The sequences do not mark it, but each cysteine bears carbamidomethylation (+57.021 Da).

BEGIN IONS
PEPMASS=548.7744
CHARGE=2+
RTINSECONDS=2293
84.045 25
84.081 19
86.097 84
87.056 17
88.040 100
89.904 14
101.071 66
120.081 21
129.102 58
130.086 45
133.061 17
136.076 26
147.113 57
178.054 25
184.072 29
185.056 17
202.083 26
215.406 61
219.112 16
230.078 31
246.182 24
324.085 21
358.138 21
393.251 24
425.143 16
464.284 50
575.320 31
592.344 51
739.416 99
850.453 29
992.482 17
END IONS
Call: NDQFQAFVK (confidence 0.99)
Chemical formula: C50H73N13O15; Stretches of unproven order: N1-D2
Assigned peaks: 147.113 is y1, 246.182 is y2, 393.251 is y3, 464.284 is y4, 592.344 is y5, 739.416 is y6, 230.078 is b2, 358.138 is b3, 129.102 is y1-H2O, 130.086 is y1-NH3, 575.320 is y5-NH3, 850.453 is y7-NH3, 87.056 is a1, 202.083 is a2, 219.112 is AF internal, 84.045 is immonium Q-NH3, 84.081 is immonium K-NH3, 88.040 is immonium D, 101.071 is immonium Q, 120.081 is immonium F

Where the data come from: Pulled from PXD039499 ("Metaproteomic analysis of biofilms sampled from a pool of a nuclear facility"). Recorded for this sample: organism: biofilm bacterial community (Sphingomonas, Caulobacter, Acidovorax); material: biofilm scraped from pool wall; setting: storage pool for radioactive materials in a nuclear facility. The sample was digested using trypsin. The mass spectrometer used for acquisition was Q Exactive HF.